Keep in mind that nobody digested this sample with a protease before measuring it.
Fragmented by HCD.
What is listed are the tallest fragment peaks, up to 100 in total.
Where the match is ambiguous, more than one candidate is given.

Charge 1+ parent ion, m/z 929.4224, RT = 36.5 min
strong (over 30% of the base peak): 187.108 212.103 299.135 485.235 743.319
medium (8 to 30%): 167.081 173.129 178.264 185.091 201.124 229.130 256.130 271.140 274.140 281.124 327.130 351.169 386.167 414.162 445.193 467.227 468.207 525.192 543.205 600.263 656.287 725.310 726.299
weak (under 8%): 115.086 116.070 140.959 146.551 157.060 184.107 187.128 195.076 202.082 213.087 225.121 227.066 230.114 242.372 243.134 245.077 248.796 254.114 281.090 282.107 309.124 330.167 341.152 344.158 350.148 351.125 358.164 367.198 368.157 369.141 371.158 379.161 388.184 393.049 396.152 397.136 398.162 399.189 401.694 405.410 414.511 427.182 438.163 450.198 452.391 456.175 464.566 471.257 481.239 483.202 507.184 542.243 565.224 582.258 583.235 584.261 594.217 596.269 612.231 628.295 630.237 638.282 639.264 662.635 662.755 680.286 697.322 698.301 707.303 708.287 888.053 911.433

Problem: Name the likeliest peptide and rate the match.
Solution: {"SIEDPNSPA": "confident"}

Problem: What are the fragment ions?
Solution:
a2	173.129
y2	187.108
b2	201.124
y3-H2O	256.130
y3	274.140
internal PNS-H2O	281.124
internal PNS	299.135
internal DPN	327.130
b3	330.167
internal IED	358.164
y4-NH3	371.158
y4	388.184
internal DPNS	414.162
b4-H2O	427.182
b4	445.193
internal EDPN	456.175
y5-H2O	467.227
y5-NH3	468.207
y5	485.235
b5	542.243
y6-H2O	582.258
y6-NH3	583.235
y6	600.263
a6	628.295
b6-H2O	638.282
b6-NH3	639.264
b6	656.287
b7-H2O	725.310
b7-NH3	726.299
b7	743.319

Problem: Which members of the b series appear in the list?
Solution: b2, b3, b4, b5, b6 and b7.

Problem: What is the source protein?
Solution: Protein Hook homolog 3 (HOOK3, Q86VS8), residues 232 to 240.

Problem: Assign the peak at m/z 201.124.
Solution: The peak at m/z 201.124 is assigned to b2, which represents the first 2 residues (SI), charge 1+.

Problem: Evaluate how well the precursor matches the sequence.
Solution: Error in ppm: +1.4 (calculated m/z 929.4211).